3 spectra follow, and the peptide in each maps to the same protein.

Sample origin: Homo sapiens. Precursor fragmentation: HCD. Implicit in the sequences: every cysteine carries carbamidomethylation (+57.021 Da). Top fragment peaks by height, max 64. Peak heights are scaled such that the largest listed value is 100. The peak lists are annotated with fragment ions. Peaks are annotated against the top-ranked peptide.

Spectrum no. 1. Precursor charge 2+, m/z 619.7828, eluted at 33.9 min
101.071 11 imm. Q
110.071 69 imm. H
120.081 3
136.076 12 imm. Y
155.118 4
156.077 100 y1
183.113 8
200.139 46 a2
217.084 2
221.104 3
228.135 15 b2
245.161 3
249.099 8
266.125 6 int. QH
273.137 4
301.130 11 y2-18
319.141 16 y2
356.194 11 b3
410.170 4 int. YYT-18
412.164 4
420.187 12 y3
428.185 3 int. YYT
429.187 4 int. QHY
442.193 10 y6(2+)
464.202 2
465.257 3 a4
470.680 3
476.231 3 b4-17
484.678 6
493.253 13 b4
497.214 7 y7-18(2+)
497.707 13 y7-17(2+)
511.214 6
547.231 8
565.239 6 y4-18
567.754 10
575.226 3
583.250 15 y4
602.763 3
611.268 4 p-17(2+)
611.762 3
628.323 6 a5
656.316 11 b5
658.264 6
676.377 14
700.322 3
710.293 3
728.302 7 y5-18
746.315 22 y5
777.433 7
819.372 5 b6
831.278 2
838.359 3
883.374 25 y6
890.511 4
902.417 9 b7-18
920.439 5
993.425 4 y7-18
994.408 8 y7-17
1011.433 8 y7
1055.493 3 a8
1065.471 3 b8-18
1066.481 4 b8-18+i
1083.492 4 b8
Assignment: NLQHYYTYH
Confidence: 0.99
Could also be: none

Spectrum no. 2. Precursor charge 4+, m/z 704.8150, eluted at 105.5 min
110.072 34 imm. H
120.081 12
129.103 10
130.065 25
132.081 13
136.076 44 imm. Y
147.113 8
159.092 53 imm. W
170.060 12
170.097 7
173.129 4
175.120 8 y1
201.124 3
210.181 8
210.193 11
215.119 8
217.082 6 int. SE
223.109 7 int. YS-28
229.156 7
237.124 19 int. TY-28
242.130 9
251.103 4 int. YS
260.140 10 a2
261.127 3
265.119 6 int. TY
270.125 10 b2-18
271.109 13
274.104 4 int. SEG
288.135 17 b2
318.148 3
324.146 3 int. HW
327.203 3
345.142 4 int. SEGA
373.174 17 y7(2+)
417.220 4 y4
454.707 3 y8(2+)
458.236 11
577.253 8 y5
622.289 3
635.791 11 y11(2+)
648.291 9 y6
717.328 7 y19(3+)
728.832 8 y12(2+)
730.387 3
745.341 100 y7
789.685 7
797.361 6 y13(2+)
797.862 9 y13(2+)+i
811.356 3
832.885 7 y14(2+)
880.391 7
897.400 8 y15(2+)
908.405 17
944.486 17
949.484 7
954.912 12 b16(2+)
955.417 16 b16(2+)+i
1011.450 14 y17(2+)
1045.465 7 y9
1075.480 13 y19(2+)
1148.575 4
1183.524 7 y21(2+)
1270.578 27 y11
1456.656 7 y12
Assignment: WTYSEGALDEAHWPQHYPACGGQR
Confidence: 0.99
Could also be: none

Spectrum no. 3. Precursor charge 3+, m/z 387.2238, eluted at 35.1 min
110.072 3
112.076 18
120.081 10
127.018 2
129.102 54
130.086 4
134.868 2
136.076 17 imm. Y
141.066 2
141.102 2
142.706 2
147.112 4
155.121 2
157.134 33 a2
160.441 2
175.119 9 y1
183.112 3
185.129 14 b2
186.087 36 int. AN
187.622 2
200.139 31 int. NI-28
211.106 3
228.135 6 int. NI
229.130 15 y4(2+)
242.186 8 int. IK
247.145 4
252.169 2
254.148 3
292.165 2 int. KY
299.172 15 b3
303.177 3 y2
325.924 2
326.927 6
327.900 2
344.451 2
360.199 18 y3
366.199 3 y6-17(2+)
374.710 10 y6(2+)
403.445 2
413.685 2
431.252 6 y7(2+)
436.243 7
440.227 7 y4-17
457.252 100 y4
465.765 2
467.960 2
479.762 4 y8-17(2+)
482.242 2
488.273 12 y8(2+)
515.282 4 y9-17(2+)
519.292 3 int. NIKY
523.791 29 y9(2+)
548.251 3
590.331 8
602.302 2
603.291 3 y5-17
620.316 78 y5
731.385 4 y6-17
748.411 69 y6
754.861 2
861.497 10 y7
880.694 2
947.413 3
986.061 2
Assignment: LANIKYPGQR
Confidence: 0.99
Could also be: none

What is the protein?
Carbonic anhydrase 6 (CA6, P23280).

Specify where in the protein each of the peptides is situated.
WTYSEGALDEAHWPQHYPACGGQR (23-46), LANIKYPGQR (184-193), NLQHYYTYH (208-216).

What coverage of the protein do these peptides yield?
Coverage 14% (43/308 residues).